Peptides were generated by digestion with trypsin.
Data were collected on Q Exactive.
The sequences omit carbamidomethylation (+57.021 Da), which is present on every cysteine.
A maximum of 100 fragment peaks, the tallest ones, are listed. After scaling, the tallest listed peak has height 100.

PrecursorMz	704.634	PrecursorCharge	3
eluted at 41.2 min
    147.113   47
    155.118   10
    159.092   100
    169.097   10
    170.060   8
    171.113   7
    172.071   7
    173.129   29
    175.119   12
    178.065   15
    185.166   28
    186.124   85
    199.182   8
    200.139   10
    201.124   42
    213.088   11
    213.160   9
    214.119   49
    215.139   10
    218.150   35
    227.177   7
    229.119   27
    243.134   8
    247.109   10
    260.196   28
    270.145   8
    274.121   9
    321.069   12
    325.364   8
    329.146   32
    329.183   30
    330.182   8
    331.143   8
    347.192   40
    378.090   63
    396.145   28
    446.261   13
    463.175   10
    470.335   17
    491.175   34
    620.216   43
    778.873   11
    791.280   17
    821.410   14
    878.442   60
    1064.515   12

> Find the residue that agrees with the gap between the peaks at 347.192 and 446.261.
Gap: 99.069 | Match: valine (V) | Residue mass: 99.068

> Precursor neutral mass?
First m/z − 1.00728, then × 3: 2110.880 Da.

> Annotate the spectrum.
147.113 (y1) | 159.092 (Imm-W) | 171.113 (internal GL) | 172.071 (internal NG) | 200.139 (y2-H2O) | 201.124 (y2-NH3) | 215.139 (internal LE-CO) | 218.150 (y2) | 229.119 (internal VE) | 243.134 (internal LE) | 321.069 (b2) | 329.183 (y3-H2O) | 331.143 (internal CGL) | 347.192 (y3) | 378.090 (b3) | 446.261 (y4) | 491.175 (b4) | 620.216 (b5) | 791.280 (b7) | 821.410 (y7) | 878.442 (y8) | 1064.515 (y9)

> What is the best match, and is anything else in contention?
CCGLENGAADWGNNFVEAK
Confidence: near certain